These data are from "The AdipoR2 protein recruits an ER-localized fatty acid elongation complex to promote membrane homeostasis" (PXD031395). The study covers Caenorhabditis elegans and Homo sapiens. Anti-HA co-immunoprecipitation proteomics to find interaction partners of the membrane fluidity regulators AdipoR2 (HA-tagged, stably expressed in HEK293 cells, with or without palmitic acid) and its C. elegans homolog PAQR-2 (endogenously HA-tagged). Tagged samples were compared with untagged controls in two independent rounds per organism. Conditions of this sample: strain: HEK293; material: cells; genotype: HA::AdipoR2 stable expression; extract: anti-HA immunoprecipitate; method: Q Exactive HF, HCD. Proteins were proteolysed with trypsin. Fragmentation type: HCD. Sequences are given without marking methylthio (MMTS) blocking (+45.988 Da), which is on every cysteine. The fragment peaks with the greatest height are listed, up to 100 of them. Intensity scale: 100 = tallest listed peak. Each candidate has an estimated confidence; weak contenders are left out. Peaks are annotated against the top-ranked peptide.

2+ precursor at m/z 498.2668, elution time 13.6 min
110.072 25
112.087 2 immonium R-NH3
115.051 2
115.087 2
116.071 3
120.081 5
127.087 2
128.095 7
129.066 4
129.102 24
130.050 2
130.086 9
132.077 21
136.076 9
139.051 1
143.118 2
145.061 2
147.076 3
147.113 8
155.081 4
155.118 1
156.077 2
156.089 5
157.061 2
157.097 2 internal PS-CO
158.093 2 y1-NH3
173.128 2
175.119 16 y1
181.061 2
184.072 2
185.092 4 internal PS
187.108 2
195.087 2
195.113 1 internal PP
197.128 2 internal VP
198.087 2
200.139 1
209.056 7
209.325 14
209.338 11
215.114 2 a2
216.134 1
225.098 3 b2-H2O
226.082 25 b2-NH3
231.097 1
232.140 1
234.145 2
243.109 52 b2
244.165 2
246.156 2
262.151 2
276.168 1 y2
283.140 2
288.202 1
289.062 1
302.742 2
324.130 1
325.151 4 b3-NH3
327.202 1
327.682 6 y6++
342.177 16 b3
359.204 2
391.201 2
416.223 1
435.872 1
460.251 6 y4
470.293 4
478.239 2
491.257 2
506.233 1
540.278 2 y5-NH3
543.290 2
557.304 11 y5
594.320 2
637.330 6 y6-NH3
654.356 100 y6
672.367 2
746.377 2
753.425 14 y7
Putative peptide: NQVPPPSTR
Reliability: almost certain
Mods: none
Chemical formula: C42H70N14O14
Calculated mass: 994.5196 Da
Share of listed intensity explained: 54%
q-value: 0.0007
From protein: Dermokine (DMKN, Q6E0U4)
Order not shown by the fragments: N1-Q2, P6-S7